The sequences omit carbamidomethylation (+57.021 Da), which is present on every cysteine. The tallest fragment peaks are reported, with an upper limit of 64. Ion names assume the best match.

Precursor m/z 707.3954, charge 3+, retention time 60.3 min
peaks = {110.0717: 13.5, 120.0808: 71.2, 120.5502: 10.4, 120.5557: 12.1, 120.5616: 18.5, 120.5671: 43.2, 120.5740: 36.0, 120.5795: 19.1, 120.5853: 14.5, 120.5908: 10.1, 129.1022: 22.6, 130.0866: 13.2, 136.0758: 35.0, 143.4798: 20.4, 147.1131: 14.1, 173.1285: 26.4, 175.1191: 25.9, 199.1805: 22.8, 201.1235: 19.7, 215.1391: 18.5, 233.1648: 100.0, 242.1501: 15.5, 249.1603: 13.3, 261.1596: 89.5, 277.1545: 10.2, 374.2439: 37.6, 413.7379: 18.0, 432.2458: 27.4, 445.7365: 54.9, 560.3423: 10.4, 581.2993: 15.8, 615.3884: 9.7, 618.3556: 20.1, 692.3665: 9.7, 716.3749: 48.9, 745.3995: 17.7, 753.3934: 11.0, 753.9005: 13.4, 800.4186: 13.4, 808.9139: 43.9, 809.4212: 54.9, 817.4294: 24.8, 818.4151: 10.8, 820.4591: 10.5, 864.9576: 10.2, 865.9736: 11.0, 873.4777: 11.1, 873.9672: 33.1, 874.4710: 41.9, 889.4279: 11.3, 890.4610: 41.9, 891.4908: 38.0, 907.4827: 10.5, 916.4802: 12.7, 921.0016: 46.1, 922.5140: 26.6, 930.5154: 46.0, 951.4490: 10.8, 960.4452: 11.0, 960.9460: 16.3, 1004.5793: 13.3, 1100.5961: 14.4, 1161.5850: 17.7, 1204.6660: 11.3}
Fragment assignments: 120.0808 [Imm-F]; 129.1022 [y1-H2O]; 130.0866 [y1-NH3]; 147.1131 [y1]; 233.1648 [a2]; 242.1501 [int(LQ)]; 261.1596 [b2]; 374.2439 [b3]; 432.2458 [y4]; 445.7365 [y8-NH3(2+)]; 560.3423 [y5]; 615.3884 [b5]; 716.3749 [y13-NH3(2+)]; 753.3934 [y14(2+)]; 753.9005 [y14(2+) 13C]; 808.9139 [y15-NH3(2+)]; 809.4212 [y15-NH3(2+) 13C]; 817.4294 [y15(2+)]; 864.9576 [y16-H2O(2+)]; 873.9672 [y16(2+)]; 874.4710 [y16(2+) 13C]; 890.4610 [y8-NH3]; 907.4827 [y8]; 930.5154 [y17(2+)]; 1100.5961 [b10]
Peptide: FLILQGEVEAIALM(diox)KPTSK (prob. 90%)
Chemical formula: C96H162N22O29S | Bond coverage: 9 of 18 | Taxon: Caenorhabditis elegans | Order taken from the database: F1-L2, G6-A10, A12-M14, P16-S18

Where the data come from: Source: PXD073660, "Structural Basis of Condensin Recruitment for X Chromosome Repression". The origin of the sample is Caenorhabditis elegans. Sample conditions: treatment: BS3 cross-linking; dose: 0.5 mM BS3; extract: in-gel trypsin digest of cross-linked bands. Proteins were proteolysed with trypsin. What were the spectra measured on? Orbitrap Ascend.